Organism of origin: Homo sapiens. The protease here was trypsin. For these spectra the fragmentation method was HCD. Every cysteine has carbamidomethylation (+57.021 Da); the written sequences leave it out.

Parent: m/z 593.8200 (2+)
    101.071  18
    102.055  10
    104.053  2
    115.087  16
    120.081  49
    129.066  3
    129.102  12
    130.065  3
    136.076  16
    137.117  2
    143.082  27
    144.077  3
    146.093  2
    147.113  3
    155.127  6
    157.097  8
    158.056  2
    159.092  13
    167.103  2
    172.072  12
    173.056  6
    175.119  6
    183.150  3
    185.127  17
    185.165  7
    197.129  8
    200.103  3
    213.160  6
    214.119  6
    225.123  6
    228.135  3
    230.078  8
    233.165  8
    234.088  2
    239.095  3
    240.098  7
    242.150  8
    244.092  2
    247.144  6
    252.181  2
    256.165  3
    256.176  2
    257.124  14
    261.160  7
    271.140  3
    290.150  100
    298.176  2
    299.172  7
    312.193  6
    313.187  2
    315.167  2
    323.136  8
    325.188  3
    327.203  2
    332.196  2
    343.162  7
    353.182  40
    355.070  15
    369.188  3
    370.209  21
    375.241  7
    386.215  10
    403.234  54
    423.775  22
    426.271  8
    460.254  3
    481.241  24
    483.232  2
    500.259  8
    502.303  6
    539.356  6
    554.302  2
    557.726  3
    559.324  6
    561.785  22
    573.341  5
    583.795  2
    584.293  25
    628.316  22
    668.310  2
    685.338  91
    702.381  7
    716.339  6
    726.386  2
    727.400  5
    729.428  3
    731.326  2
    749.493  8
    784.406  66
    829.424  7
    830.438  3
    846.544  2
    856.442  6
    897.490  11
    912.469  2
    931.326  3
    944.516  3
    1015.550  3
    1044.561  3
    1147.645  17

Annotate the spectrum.
175.119 is y(1) | 386.215 is y(3) | 500.259 is y(4) | 628.316 is y(6) | 685.338 is y(7) | 784.406 is y(8) | 897.490 is y(9) | 1044.561 is y(10) | 143.082 is b(1) | 290.150 is b(2) | 403.234 is b(3) | 502.303 is b(4) | 559.324 is b(5) | 369.188 is y(3)-NH3 | 483.232 is y(4)-NH3 | 668.310 is y(7)-NH3 | 115.087 is a(1) | 375.241 is a(3) | 101.071 is internal-GA-CO | 129.066 is internal-GA | 129.102 is internal-VG-CO | 157.097 is internal-VG | 185.165 is internal-IV-CO | 213.160 is internal-IV | 214.119 is internal-VGG | 233.165 is internal-FI-CO | 261.160 is internal-FI | 327.203 is internal-IVGG | 120.081 is immonium F

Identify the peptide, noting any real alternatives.
(+43.01)-VFIVGGANPNR
ID confidence: firm, 99%
Other possibilities: nothing close

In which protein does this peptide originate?
Rab9 effector protein with kelch motifs (RABEPK, Q7Z6M1), residues 50 to 60.

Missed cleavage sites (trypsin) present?
There are none.

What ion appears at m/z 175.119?
At m/z 175.119 the ion is y(1), which denotes the last residue (R), charge 1+.

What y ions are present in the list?
y1, y3, y4, y6, y7, y8, y9 and y10.